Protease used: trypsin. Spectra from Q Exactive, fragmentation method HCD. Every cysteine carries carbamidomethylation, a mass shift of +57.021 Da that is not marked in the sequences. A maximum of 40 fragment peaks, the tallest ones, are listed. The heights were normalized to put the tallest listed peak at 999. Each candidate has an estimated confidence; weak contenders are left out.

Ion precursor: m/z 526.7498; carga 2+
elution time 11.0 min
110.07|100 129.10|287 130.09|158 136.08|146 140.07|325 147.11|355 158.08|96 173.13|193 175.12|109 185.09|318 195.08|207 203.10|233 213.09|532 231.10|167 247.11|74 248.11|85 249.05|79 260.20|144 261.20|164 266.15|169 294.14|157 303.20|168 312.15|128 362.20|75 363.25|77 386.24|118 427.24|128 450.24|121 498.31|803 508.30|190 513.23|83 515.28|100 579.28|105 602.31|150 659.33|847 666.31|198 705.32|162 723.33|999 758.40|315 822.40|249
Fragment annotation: y1 +K = 147.11, y3 +GV = 303.20, y4 +M(ox) = 450.24, y5 +E = 579.28, y6 +S = 666.31, y7 +G = 723.33, y8 +V = 822.40, b2 +ET = 231.10, y1-H2O = 129.10, y1-NH3 = 130.09, y4-CH4SO = 386.24, y6-CH4SO = 602.31, y7-CH4SO = 659.33, y7-H2O = 705.32, y8-CH4SO = 758.40, b2-H2O = 213.09, b3-H2O = 312.15, a2 = 203.10
Match: ETVGSEM(ox)GVK
Reliability: 99%
Modifications: oxidation on M7
Theoretical neutral mass: 1051.4856 Da
Precursor error: -0.5 ppm
Share of listed intensity explained: 58%
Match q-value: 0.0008
Order not shown by the fragments: E1-T2, G8-V9